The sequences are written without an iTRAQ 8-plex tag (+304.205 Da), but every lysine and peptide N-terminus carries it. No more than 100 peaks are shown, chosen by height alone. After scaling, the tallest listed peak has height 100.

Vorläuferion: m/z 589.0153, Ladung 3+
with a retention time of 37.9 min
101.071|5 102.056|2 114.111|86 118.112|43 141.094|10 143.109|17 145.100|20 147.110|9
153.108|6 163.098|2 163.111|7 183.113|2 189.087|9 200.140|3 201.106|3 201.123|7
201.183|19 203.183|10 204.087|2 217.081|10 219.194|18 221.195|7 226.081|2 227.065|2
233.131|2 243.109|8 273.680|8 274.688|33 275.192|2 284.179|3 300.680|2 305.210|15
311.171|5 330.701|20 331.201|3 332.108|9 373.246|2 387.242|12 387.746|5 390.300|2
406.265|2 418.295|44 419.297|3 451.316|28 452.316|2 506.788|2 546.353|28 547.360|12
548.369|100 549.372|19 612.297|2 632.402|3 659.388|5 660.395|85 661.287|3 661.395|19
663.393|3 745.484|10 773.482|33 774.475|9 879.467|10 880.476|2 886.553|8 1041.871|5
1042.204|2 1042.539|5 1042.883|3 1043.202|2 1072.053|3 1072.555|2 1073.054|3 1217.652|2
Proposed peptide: IQNILSEDPK
Chance of being right: 99%
PTMs: only the fixed ones
Molecular formula: C64[13C]14H133N19[15N]2O24
Theoretical neutral mass: 1764.0243 Da
Error: -0.1 ppm
Bond coverage: 8 of 9
Neutral mass: 1764.024 Da
Peak annotations: imm(Q) = 101.07, imm(E) = 102.06, tag reporter = 114.11, tag reporter = 118.11, internal LS-H2O = 183.11, internal SE-CO = 189.09, internal LS = 201.12, internal SE = 217.08, internal QN = 243.11, y2^2 = 274.69, y2^2 M+1 = 275.19, cleaved tag = 305.21, internal SED = 332.11, a1 = 390.30, b1 = 418.30, b1 M+1 = 419.30, y1 = 451.32, y1 M+1 = 452.32, b2 = 546.35, b2 M+1 = 547.36, y2 = 548.37, y2 M+1 = 549.37, a3 = 632.40, b3 = 660.40, b3 M+1 = 661.40, y3 = 663.39, a4 = 745.48, b4 = 773.48, y5 = 879.47, y5 M+1 = 880.48, b8 = 1217.65

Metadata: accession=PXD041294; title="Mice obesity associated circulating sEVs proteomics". The study asks how obesity changes the protein cargo of circulating small extracellular vesicles (sEVs) and how this affects breast cancer. Plasma sEVs from C57BL/6 mice fed a high fat diet or a matched control diet (4 female and 4 male each) were profiled by iTRAQ 8-plex quantitative proteomics, with all groups pooled into one labelled mixture. Plasma/serum diluted in PBS, differential centrifugation, ultracentrifugation at 160,000 x g with 0.22 µm filtration to isolate sEVs; trypsin digestion, iTRAQ 8-plex labelling, two-dimensional LC, Q Exactive Orbitrap DDA top 20. Experimental condition: organism: Mus musculus; strain: C57BL/6; material: circulating small extracellular vesicles from blood; extract: ultracentrifugation-purified small extracellular vesicles, tryptic peptides; diet: control diet and high fat diet samples mixed (iTRAQ). The protease used was trypsin. Instrument of acquisition: Q Exactive.